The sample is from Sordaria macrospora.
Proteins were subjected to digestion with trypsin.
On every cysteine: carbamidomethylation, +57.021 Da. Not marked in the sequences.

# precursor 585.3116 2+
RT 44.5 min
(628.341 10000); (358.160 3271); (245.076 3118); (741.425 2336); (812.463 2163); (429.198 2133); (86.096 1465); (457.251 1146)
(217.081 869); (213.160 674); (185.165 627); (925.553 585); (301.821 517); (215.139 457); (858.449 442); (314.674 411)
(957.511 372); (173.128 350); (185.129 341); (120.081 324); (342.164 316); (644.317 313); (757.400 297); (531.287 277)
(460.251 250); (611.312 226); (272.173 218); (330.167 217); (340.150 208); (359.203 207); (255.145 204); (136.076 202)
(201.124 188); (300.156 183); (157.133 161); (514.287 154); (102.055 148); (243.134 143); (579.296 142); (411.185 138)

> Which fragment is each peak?
y2 +PR: 272.173
y3 +S: 359.203
y4 +T: 460.251
y5 +A: 531.287
y6 +P: 628.341
y6++: 314.674
y7 +L: 741.425
y8 +A: 812.463
y9 +L: 925.553
b2 +DE: 245.076
b3 +L: 358.160
b4 +A: 429.198
y2-NH3: 255.145
y6-NH3: 611.312
b3-H2O: 340.150
b4-H2O: 411.185
a2: 217.081
a3: 330.167
internal-LA-CO: 157.133
internal-LA: 185.129
internal-EL-CO: 215.139
internal-EL: 243.134
L/I immonium: 86.096
E immonium: 102.055

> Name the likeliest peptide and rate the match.
1. DELALPATSPR [99%]

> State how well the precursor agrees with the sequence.
The expected m/z is 585.3117, making the error -0.1 ppm.

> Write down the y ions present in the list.
y2, y3, y4, y5, y6, y7, y8 and y9.